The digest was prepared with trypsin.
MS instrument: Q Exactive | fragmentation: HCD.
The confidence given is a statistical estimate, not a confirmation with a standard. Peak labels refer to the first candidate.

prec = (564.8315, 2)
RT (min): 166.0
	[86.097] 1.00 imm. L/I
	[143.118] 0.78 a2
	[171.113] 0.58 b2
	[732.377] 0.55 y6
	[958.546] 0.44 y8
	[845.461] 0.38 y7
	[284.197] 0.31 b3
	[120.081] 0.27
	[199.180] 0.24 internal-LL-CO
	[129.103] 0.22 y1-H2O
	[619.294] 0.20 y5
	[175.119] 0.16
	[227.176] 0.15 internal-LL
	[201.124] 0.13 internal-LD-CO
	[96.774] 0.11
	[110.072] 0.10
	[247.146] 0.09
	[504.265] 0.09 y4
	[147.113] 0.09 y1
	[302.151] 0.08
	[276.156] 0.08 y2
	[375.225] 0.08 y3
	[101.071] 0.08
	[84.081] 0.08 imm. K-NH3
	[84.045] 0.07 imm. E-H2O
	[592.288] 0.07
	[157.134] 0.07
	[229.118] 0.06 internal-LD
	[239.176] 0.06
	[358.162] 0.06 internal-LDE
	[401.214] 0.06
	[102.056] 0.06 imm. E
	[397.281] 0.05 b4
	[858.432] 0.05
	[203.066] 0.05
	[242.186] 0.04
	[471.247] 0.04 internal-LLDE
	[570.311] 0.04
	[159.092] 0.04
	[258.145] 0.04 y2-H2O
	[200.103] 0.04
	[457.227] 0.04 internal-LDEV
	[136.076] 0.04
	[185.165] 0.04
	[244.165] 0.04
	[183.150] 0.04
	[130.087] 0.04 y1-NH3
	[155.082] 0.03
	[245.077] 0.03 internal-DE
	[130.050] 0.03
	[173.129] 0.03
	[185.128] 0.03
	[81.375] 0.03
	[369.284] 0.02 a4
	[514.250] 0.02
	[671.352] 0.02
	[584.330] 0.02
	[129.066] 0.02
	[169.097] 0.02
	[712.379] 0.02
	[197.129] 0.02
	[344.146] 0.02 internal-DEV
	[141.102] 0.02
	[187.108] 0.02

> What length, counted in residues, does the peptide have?
Residue count: 10.

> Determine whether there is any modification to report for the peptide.
No.

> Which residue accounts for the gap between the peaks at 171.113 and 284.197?
The residue matching the gap of 113.084 is leucine or isoleucine (L/I), residue mass 113.084.

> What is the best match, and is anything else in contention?
* AVLLLDEVEK | 0.99

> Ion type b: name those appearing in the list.
b2, b3 and b4.

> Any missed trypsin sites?
No, none.

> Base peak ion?
The ion imm. L/I accounts for m/z 86.097: the immonium ion of leucine or isoleucine.

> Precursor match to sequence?
The theoretical m/z is 564.8292, which gives an error of +4.1 ppm.